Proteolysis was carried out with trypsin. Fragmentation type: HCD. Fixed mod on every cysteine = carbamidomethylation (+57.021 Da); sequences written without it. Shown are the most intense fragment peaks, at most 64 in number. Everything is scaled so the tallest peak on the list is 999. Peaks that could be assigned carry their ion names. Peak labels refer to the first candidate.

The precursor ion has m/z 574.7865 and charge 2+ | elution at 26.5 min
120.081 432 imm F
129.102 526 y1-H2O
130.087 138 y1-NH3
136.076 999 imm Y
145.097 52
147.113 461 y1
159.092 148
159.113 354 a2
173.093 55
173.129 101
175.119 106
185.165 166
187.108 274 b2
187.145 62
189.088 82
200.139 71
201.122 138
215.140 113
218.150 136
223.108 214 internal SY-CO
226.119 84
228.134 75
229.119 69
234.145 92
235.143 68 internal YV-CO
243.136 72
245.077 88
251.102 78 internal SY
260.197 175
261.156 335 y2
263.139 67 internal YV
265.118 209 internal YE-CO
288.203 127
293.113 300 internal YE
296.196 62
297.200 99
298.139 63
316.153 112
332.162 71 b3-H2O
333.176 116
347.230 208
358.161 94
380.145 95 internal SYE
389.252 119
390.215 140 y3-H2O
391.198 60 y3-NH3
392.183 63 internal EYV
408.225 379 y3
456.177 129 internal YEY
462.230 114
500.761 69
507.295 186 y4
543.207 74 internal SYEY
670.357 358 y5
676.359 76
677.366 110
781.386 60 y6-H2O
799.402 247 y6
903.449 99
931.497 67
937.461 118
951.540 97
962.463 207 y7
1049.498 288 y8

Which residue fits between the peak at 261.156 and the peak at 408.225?
The interval measures 147.069 and matches phenylalanine (F), residue mass 147.068.

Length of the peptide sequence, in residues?
Residue count: 9.

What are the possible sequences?
#1 VSYEYVFNK	0.99

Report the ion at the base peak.
The signal at m/z 136.076 corresponds to imm Y, namely the immonium ion of tyrosine.